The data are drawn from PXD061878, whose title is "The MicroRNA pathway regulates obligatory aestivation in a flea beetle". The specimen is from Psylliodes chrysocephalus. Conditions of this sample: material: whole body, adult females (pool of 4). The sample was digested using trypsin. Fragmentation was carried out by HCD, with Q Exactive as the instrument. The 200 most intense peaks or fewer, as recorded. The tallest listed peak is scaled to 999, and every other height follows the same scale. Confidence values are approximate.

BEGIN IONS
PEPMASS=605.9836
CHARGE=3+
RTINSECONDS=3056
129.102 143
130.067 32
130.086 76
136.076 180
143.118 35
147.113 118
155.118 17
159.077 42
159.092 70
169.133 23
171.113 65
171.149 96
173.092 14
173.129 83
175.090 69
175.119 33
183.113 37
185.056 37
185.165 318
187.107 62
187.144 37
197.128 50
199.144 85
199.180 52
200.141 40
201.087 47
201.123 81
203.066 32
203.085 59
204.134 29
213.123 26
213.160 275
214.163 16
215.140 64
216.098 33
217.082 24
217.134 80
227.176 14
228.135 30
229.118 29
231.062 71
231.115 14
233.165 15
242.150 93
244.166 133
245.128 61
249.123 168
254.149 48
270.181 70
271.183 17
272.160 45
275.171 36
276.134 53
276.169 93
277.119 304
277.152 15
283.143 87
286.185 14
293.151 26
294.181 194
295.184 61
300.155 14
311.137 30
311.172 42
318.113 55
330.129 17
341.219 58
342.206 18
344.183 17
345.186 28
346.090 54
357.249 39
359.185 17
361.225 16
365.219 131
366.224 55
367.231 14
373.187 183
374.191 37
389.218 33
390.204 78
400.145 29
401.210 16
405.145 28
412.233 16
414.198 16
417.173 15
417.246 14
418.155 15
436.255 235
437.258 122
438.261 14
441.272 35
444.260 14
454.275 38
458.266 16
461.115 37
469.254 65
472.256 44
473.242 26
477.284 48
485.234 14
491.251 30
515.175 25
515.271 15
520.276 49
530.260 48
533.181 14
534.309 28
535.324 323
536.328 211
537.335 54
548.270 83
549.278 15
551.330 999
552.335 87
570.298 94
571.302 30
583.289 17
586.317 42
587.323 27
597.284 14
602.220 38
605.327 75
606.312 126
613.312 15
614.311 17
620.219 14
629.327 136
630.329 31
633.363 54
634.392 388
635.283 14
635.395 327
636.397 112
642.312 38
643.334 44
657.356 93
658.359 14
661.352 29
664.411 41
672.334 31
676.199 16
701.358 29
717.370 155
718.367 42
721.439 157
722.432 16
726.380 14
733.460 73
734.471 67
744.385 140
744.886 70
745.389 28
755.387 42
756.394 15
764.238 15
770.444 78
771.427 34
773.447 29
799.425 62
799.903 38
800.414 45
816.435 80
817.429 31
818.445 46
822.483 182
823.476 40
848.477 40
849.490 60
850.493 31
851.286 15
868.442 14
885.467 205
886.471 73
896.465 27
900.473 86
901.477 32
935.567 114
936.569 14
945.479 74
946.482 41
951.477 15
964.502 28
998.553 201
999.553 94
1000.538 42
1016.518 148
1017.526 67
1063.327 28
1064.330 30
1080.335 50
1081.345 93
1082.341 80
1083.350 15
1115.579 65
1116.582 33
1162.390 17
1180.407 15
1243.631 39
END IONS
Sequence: LSQPFQVAEVFTGHAGK
Confidence: 0.99
Calculated monoisotopic mass: 1814.9315 Da | Explained intensity: 15% | Bond coverage: 14 of 16 | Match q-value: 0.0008 | Peptide ends: one end was not made by the enzyme | Order not fixed by the main ion series: L1-S2, P4-F5
Fragment ions:
717.370 → y(7)
1016.518 → y(10)
129.102 → y(1)-H2O
744.385 → y(14)²⁺
147.113 → y(1)
570.298 → y(6)
173.129 → a(2)
201.123 → b(2)
816.435 → y(8)
130.086 → y(1)-NH3
945.479 → y(9)
744.886 → y(14)²⁺ isotope
1017.526 → y(10) isotope
469.254 → y(5)
1115.579 → y(11)
187.107 → y(2)-NH3
718.367 → y(7) isotope
311.172 → b(3)-H2O
946.482 → y(9) isotope
1243.631 → y(12)
799.903 → y(15)-NH3²⁺
183.113 → b(2)-H2O
275.171 → y(3)
1116.582 → y(11) isotope
571.302 → y(6) isotope
701.358 → b(6)
204.134 → y(2)
745.389 → y(14)²⁺ 2nd isotope
473.242 → y(9)²⁺
359.185 → y(7)²⁺
412.233 → y(4)
613.312 → y(12)-H2O²⁺